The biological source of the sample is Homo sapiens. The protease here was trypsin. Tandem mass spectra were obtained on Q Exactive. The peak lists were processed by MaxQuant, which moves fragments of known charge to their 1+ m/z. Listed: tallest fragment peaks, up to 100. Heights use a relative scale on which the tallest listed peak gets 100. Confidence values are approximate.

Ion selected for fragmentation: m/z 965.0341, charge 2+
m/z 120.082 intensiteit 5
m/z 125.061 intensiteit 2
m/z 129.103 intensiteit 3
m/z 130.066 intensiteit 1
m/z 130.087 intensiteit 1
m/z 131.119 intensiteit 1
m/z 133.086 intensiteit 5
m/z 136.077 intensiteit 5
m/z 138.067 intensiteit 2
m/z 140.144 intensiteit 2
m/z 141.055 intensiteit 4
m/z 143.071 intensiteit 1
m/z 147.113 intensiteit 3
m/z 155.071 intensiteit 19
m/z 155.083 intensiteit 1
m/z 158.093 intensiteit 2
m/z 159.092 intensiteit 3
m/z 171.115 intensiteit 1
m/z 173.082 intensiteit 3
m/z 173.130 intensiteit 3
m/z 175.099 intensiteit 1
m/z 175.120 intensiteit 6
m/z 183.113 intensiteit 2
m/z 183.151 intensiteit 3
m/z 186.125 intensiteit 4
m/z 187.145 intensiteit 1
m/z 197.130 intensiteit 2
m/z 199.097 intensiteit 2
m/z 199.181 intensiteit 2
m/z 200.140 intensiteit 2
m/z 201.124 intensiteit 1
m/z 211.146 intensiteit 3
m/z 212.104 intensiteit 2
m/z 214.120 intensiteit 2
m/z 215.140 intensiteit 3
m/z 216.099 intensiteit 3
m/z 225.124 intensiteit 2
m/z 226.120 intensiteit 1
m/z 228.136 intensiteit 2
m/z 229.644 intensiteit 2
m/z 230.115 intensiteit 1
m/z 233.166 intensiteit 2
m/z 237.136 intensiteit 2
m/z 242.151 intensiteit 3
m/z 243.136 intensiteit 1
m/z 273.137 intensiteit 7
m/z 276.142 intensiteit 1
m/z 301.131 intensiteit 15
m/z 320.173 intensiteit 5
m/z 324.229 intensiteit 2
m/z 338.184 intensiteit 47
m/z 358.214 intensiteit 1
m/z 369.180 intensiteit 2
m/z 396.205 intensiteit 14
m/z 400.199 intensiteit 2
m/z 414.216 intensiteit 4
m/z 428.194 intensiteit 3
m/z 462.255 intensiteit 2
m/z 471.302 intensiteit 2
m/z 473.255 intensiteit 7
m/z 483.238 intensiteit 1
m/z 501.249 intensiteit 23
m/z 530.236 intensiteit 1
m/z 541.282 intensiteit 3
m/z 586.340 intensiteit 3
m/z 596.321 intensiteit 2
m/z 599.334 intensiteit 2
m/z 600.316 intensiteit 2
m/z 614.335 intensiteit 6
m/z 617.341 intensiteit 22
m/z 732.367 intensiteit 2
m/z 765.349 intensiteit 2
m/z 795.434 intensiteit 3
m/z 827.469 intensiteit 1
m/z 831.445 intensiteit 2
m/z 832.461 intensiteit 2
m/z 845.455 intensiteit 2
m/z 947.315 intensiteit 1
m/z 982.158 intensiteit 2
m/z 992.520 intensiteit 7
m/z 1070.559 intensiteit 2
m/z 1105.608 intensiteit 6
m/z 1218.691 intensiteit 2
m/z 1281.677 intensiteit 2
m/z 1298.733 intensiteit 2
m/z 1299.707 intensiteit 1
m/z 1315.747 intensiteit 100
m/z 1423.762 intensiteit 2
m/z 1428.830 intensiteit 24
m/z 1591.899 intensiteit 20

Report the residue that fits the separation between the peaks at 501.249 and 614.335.
A gap of 113.086 fits leucine or isoleucine (L/I), residue mass 113.084.

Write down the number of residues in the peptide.
Peptide length = 16 residues.

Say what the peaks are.
y1 175.120; y5 617.341; y6 732.367; y7 845.455; y8 992.520; y9 1105.608; y10 1218.691; y11 1315.747; y12 1428.830; y13 1591.899; b2 201.124; b3 338.184; b4 501.249; b5 614.335; y1-NH3 158.093; y5-H2O 599.334; y5-NH3 600.316; b2-H2O 183.113; b3-H2O 320.173; b4-H2O 483.238; b5-H2O 596.321; b12-NH3 1423.762; a2 173.130; a4 473.255; a5 586.340; int(LP-CO) 183.151; int(LP) 211.146; int(VH) 237.136; int(QL) 242.151; int(HY-CO) 273.137; int(HY) 301.131; int(LPI) 324.229; int(VHY) 400.199; int(HYL) 414.216; int(PILF) 471.302; Imm-F 120.082; Imm-Y 136.077

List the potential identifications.
TVHYLPILFIDQLSNR
Probability correct: 0.99

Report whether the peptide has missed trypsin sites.
No site was missed.

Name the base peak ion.
The signal at m/z 1315.747 corresponds to y11, namely the last 11 residues (PILFIDQLSNR), charge 1+.

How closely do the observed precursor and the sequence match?
The theoretical m/z is 965.0333, which gives an error of +0.9 ppm.

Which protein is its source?
Lipid scramblase CLPTM1L (CLPTM1L, Q96KA5), residues 206 to 221.